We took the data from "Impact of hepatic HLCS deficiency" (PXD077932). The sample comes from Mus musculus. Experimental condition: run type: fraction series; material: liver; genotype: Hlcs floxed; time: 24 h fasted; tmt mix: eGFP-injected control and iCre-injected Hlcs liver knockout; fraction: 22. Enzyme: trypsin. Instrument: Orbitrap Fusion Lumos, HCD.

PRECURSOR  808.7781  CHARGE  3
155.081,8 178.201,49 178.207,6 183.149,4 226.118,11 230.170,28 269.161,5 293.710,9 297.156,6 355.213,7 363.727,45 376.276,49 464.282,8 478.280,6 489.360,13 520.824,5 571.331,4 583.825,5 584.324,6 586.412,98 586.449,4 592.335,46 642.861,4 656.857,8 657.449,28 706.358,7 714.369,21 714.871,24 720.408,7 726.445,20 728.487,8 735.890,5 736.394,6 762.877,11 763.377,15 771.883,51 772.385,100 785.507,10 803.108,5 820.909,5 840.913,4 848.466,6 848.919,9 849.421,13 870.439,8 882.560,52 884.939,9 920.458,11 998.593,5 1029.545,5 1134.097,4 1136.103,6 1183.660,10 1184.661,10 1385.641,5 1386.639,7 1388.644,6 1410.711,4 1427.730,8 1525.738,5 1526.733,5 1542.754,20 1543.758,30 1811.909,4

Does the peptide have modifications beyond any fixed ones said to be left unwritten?
Yes. Modification entry: a TMT 6/10/11-plex tag on K2 and a TMT 6/10/11-plex tag on K18.

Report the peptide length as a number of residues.
Residue count: 18.

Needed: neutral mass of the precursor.
It is 2423.312 Da, since (m/z − 1.00728) × 3 gives that value.

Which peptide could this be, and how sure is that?
#1 RK[+229.1629]PDQTLDEDDPGAAPLK[+229.1629], probability 0.99

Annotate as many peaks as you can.
376.276: y1+, 489.360: y2+, 586.412: y3+, 293.710: y3++, 657.449: y4+, 728.487: y5+, 785.507: y6+, 882.560: y7+, 726.445: b4+, 363.727: b4++, 478.280: b6++, 1183.660: b8+, 592.335: b8++, 656.857: b9++, 1427.730: b10+, 714.369: b10++, 1542.754: b11+, 771.883: b11++, 848.919: b13++, 355.213: b4-NH3++, 583.825: b8-NH3++, 1410.711: b10-NH3+, 1525.738: b11-NH3+, 762.877: b11-H2O++, 763.377: b11-NH3++, 155.081: int. PG, 226.118: int. PGA, 297.156: int. PGAA, 230.170: intact tag, 584.324: b8-NH3++ 13C, 714.871: b10++ 13C, 849.421: b13++ 13C, 1184.661: b8+ 13C, 1526.733: b11-NH3+ 13C, 1543.758: b11+ 13C

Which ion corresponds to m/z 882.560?
Ion: y7+. m/z: 882.560. Corresponds to the last 7 residues (PGAAPLK), charge 1+.

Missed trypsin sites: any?
1 (after R1).

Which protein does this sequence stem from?
Basigin (Bsg, P18572), residues 353 to 370.